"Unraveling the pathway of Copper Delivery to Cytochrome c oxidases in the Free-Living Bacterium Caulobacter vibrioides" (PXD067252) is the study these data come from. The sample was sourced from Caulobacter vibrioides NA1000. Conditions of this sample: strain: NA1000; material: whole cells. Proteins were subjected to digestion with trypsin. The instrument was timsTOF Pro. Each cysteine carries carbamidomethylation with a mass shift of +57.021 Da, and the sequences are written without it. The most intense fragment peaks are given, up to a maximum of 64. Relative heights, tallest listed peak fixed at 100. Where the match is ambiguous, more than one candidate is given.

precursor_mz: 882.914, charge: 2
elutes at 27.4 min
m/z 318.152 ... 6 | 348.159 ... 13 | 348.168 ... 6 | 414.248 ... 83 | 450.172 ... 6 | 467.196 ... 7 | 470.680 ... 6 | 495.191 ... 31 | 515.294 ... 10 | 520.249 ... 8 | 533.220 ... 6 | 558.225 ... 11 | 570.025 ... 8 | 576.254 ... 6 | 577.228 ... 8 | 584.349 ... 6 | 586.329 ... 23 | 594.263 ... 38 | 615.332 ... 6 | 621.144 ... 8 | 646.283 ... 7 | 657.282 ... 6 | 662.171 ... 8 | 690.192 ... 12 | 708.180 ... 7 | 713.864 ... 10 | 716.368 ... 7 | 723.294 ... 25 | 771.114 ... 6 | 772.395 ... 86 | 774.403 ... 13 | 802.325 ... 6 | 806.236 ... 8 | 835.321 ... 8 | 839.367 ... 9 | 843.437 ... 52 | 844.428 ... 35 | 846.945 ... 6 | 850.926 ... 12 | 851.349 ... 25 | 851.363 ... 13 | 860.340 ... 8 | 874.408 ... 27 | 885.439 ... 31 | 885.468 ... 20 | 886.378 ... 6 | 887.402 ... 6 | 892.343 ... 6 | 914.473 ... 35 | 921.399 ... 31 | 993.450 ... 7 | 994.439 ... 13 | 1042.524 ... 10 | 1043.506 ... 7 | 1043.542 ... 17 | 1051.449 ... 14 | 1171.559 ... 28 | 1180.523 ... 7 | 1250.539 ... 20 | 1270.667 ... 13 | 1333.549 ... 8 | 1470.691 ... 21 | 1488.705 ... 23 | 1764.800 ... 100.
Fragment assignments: y8 (772.395) | y4 (414.248) | y9 (843.437) | b5 (594.263) | y10 (914.473) | b4 (495.191) | y12 (1171.559) | precursor-NH3++ (874.408) | b6 (723.294) | y15 (1488.705) | y6 (586.329) | y15-H2O (1470.691) | b12 (1250.539) | b3 (348.159) | b7 (851.363) | y5 (515.294) | y11 (1042.524) | b13-H2O (1333.549) | b9 (993.450) | a4 (467.196) | b5-H2O (576.254)
Matches:
1. FEAM[Oxidation]VEQAAGEATPAAR (prob. 99%)
Formula: C74H117N21O27S | Calculated mass: 1763.8148 Da | Bonds covered: 11 of 16 | Protein match: TetR-family transcriptional regulator (CCNA_03296, A0A0H3CCR9) | Organism: Caulobacter vibrioides | Measured neutral mass: 1763.813 Da